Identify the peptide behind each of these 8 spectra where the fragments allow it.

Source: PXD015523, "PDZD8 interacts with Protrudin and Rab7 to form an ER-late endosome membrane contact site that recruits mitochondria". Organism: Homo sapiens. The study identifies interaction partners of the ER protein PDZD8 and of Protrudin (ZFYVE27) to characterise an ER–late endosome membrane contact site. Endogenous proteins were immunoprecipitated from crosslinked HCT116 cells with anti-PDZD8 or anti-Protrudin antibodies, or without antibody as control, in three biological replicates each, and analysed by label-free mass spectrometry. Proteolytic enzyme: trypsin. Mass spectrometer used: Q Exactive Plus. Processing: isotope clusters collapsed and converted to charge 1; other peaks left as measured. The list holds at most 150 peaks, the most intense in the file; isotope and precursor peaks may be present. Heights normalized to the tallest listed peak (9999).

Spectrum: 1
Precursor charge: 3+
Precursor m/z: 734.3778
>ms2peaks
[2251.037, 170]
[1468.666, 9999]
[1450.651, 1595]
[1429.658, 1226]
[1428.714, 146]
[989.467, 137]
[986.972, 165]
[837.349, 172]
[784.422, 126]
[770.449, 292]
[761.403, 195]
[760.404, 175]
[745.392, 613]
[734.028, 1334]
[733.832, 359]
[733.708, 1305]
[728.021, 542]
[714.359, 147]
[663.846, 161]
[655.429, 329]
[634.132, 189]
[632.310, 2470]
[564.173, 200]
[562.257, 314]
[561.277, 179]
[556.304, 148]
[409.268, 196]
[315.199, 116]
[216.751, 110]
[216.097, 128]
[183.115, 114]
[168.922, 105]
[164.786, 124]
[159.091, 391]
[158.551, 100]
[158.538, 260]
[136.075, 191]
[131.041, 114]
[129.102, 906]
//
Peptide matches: none found
Precursor neutral mass: 2200.112 Da

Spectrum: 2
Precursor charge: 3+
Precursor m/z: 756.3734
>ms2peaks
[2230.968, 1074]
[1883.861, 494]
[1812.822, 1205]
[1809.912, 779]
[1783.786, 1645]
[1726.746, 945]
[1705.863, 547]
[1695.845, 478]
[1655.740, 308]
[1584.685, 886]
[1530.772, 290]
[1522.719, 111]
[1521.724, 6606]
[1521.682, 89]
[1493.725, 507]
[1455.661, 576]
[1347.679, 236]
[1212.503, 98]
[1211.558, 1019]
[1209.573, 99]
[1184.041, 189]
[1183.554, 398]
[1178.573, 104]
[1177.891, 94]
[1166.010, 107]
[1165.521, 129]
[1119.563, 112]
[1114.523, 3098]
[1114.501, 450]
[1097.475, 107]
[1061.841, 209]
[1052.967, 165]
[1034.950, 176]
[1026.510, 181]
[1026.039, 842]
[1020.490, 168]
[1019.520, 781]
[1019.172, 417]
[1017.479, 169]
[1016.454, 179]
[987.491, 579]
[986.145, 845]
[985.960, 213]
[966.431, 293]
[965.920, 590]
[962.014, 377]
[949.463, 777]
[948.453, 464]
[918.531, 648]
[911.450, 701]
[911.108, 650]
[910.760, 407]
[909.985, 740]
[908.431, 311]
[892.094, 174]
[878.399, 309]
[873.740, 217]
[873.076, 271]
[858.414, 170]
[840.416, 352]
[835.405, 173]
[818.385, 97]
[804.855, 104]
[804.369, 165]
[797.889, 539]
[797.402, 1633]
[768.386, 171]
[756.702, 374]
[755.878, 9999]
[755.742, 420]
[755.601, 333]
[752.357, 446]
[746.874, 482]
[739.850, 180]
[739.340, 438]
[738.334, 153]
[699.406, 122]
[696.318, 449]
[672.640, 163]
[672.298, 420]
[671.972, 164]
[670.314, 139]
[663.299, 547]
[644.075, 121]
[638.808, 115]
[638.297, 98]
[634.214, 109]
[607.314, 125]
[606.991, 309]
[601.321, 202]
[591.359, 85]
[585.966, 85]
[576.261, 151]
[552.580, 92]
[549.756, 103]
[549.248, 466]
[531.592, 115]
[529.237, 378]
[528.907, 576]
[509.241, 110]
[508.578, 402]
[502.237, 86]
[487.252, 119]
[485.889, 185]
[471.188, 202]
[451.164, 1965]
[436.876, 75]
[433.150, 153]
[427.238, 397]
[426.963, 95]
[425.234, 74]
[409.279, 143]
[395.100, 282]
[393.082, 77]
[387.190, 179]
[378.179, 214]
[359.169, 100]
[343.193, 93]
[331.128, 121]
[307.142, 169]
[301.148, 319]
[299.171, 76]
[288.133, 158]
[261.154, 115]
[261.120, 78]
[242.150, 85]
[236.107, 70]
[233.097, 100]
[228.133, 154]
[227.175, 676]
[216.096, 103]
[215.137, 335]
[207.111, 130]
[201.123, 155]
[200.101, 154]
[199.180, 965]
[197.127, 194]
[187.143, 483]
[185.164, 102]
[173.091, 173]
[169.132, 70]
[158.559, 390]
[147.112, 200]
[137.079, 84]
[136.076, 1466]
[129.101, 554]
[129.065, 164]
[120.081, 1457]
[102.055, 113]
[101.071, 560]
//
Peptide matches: unassigned
Precursor neutral mass: 2266.098 Da

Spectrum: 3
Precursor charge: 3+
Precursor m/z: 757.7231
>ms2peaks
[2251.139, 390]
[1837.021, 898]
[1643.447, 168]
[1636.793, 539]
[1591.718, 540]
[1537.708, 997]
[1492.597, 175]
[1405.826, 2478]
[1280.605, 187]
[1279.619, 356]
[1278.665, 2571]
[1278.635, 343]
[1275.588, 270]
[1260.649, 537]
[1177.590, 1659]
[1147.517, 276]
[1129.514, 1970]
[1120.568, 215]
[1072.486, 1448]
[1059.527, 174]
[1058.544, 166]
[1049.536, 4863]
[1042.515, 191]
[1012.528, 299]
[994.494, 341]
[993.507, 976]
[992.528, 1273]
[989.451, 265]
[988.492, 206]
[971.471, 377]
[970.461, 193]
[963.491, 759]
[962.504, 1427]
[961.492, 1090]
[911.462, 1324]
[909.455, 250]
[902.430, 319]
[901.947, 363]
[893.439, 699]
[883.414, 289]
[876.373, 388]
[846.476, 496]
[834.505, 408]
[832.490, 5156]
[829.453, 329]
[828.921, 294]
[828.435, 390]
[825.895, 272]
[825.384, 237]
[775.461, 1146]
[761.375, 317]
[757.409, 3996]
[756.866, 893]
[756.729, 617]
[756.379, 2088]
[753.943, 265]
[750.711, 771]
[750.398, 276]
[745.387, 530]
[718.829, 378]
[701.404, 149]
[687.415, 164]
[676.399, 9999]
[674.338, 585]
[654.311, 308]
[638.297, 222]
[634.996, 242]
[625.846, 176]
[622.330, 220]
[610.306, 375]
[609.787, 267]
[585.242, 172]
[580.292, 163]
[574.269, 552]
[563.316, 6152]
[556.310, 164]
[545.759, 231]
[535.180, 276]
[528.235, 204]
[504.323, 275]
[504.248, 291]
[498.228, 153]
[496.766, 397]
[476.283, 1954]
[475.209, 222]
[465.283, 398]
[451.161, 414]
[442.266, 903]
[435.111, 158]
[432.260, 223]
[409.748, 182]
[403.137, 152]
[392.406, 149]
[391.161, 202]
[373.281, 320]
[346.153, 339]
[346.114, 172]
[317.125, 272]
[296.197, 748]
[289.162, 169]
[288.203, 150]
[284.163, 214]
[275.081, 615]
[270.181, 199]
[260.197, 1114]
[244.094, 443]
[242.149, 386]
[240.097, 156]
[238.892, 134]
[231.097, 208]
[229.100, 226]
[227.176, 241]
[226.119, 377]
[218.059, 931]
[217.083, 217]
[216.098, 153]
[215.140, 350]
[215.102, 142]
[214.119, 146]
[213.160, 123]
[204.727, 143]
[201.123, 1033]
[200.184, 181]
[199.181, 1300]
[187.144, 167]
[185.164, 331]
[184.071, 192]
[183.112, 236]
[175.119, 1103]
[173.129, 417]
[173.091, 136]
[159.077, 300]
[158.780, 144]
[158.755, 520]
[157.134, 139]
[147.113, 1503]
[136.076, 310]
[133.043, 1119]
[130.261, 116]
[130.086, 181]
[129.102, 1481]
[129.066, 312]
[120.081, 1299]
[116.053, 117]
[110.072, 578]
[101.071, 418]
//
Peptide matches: unassigned
Precursor neutral mass: 2270.147 Da

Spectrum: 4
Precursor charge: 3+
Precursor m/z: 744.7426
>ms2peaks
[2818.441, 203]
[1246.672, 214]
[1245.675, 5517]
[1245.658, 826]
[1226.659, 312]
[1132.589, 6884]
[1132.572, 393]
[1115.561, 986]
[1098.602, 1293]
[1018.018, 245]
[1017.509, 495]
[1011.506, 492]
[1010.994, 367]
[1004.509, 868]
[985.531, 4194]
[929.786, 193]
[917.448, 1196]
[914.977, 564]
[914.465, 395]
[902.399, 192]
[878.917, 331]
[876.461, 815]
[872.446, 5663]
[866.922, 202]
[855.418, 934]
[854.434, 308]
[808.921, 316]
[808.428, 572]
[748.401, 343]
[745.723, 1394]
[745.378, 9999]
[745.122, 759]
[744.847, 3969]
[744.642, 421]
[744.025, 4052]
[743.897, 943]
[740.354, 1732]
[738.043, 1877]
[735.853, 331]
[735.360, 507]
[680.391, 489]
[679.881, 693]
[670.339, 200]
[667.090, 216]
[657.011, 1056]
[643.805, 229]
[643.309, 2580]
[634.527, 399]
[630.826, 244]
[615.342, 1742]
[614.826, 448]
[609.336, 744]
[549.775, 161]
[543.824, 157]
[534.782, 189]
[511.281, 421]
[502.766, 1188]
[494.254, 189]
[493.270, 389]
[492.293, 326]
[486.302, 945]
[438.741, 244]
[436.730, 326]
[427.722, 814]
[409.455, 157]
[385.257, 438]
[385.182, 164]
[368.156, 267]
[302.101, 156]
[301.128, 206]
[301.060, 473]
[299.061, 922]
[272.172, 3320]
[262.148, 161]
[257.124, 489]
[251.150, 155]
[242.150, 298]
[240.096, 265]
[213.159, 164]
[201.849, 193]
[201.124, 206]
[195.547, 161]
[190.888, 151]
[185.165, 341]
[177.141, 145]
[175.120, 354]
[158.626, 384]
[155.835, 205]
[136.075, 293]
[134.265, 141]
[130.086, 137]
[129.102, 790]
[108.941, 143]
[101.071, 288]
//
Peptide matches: none found
Precursor neutral mass: 2231.206 Da

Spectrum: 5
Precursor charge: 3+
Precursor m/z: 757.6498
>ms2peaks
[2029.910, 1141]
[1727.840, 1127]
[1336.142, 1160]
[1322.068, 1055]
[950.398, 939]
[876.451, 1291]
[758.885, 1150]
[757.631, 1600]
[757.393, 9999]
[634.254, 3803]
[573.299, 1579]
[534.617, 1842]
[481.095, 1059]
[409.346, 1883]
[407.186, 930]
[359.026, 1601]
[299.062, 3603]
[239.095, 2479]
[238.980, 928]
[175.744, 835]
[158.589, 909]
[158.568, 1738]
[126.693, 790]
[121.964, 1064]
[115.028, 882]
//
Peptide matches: no confident match
Precursor neutral mass: 2269.928 Da

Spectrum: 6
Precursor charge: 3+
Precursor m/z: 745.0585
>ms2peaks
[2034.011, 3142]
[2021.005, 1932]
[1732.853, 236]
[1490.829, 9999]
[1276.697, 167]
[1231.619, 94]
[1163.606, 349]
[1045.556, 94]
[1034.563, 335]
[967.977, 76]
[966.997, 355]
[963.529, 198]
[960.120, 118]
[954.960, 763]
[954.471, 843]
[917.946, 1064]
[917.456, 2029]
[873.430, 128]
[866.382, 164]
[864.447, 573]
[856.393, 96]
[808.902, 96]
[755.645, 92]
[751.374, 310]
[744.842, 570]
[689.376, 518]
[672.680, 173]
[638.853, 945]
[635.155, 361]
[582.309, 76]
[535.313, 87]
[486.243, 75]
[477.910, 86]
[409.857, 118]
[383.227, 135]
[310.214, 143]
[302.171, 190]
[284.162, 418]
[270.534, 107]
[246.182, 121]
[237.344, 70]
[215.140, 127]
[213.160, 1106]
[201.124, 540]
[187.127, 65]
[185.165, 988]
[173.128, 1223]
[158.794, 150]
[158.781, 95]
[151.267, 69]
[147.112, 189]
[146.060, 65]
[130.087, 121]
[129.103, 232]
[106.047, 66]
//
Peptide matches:
- VIIYQEKQGEEEDAEIIVK, 60%
Precursor neutral mass: 2232.154 Da
Marked peaks: 2021.005 y17, 213.160 b2, 185.165 a2, 954.471 y16^2+, 129.103 y1-18, 147.112 y1, 246.182 y2, 130.087 y1-17, 808.902 y14^2+

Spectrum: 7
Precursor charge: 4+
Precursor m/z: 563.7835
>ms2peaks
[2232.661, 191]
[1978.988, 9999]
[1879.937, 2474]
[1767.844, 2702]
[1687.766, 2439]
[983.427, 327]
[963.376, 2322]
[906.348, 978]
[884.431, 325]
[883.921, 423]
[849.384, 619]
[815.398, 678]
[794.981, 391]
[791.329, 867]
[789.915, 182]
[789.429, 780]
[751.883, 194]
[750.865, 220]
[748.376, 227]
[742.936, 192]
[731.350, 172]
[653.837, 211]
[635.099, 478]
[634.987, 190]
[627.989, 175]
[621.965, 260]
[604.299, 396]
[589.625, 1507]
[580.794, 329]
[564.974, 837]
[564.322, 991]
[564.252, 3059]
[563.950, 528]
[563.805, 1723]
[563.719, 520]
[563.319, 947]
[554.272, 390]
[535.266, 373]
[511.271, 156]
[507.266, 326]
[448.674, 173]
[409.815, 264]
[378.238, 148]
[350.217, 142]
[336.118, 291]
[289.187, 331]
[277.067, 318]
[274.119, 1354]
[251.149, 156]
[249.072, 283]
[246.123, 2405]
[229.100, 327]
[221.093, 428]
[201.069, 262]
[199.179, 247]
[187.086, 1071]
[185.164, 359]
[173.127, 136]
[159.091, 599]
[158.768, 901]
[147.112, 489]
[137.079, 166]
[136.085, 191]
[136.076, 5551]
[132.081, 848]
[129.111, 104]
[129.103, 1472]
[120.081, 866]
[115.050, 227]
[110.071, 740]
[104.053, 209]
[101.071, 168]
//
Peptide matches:
- SWVLHEC(cam)LERVPENVDAAK, 90%
Matched intensity: 37%; Precursor neutral mass: 2251.105 Da
Marked peaks: 1978.988 y17, 1879.937 y16, 246.123 a2, 589.625 y15^3+, 129.103 y1-18, 274.119 b2, 110.071 H immonium, 815.398 y14^2+, 159.091 W immonium, 147.112 y1, 883.921 y15^2+, 289.187 y3, 750.865 y13^2+, 251.149 internal-LH, 350.217 internal-VLH

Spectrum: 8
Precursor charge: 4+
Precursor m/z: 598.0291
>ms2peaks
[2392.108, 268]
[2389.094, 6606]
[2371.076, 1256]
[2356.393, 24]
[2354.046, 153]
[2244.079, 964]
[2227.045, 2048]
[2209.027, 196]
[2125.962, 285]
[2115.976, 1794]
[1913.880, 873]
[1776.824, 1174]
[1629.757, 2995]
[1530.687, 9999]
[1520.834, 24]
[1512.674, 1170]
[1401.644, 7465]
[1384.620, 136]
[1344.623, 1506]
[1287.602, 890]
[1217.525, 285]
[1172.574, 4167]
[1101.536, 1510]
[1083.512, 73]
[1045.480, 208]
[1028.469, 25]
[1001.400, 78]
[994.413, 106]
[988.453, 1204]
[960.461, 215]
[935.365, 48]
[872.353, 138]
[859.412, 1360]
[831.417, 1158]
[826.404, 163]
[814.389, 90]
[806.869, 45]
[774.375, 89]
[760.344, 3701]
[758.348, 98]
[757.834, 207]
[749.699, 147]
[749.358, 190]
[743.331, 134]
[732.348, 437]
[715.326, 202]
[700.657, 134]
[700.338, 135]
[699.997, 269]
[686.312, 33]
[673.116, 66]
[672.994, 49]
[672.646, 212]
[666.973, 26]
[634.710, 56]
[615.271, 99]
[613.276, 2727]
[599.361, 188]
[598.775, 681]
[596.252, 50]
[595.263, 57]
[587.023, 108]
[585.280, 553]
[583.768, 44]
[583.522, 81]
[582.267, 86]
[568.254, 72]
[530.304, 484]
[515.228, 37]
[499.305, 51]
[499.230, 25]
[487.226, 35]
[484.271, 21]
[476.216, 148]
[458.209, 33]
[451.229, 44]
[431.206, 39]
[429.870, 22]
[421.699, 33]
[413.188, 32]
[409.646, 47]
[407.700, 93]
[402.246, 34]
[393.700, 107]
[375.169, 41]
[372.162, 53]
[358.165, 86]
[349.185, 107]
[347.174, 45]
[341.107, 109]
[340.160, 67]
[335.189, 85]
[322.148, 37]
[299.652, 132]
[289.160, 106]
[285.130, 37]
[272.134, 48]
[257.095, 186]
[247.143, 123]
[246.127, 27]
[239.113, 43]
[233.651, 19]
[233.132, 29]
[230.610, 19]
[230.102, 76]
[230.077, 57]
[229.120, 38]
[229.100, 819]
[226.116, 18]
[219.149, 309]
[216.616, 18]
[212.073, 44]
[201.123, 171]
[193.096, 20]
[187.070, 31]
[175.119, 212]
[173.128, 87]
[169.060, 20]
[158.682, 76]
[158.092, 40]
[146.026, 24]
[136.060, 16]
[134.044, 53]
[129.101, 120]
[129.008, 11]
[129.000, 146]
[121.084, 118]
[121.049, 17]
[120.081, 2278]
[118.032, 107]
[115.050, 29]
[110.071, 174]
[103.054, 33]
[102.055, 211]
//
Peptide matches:
- GKTESEAREIEHVM(ox)YHDWR, 75%
Precursor neutral mass: 2388.087 Da
Marked peaks: 1530.687 y11, 1401.644 y10, 2389.094 p, 613.276 y4, 1101.536 b10, 859.412 b8, 988.453 b9, 1776.824 b15, 1512.674 y11-18, 1913.880 b16, 960.461 a9, 175.119 y1, 102.055 E immonium, 110.071 H immonium, 476.216 y3, 1384.620 y10-17, 595.263 y4-18, 596.252 y4-17, 583.768 y18^4+, 158.092 y1-17, 421.699 b8-17^2+, 458.209 y3-18